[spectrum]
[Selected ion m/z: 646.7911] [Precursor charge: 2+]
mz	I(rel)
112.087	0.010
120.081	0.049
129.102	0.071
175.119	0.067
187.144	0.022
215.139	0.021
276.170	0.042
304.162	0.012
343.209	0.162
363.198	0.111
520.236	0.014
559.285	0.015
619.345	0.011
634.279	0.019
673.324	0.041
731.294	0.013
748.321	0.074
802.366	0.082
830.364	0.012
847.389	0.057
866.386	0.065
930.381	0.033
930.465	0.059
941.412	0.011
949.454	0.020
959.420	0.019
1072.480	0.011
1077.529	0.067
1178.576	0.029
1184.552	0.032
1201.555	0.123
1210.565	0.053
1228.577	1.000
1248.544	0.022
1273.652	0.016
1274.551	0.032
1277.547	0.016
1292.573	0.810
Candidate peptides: no confident match
Observed mass: 1291.568 Da

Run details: The sample comes from Candidatus Nitrosocaldus cavascurensis. Sample details: material: cell membrane fraction; medium: freshwater medium with 1 mM ammonium chloride and 1 mM pyruvate; setting: bioreactor batch culture at 68 °C, pH 7.0; extract: n-dodecyl-beta-D-maltoside solubilized membrane proteins, blue-native PAGE gel bands. Peptides were produced with trypsin as the protease. Instrument: Q Exactive HF. Fragment peaks have been charge-reduced to 1+ wherever their charge could be determined.